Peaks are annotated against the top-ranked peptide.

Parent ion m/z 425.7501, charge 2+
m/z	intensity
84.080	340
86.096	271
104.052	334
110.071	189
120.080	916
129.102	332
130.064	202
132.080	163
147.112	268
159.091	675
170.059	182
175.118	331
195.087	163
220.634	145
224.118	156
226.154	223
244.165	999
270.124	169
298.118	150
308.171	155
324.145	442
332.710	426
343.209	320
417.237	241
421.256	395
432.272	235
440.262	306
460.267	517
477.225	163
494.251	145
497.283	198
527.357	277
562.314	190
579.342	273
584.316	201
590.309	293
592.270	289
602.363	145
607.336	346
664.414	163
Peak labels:
ion	m/z
K-NH3 immonium	84.080
L/I immonium	86.096
H immonium	110.071
y1-H2O	129.102
y1	147.112
W immonium	159.091
y2-H2O	226.154
y2	244.165
int. HGL	308.171
b2	324.145
y6 2+	332.710
p-NH3 2+	417.237
int. HGLL	421.256
b4	494.251
y5	527.357
a5	579.342
b5	607.336
y6	664.414
Assignment: WHGLLPK
Confidence: very strong, 99%
Runners-up: none close
Calculated monoisotopic mass: 849.4861 Da
Precursor error: -0.5 ppm
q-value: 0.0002
Residues the ladder does not order: G3-L4
Likely co-fragmented peptide: RVGFFSSGPPAR, 3+, precursor 426.56. Ions: y1 175.118, y3 343.209, y4 440.262, b4 460.267, y5 497.283, y6 584.316

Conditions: The sample derives from Arabidopsis thaliana. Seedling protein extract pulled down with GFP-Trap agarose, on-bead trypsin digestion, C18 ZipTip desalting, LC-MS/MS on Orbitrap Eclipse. Conditions of this sample: material: seedlings; time: 1 week old; genotype: wild type; treatment: GFP-Trap pull-down; extract: GFP-Trap immunoprecipitate, on-bead digest. The protein sample was treated with trypsin for digestion. Fragmentation: HCD; instrument: Orbitrap Eclipse.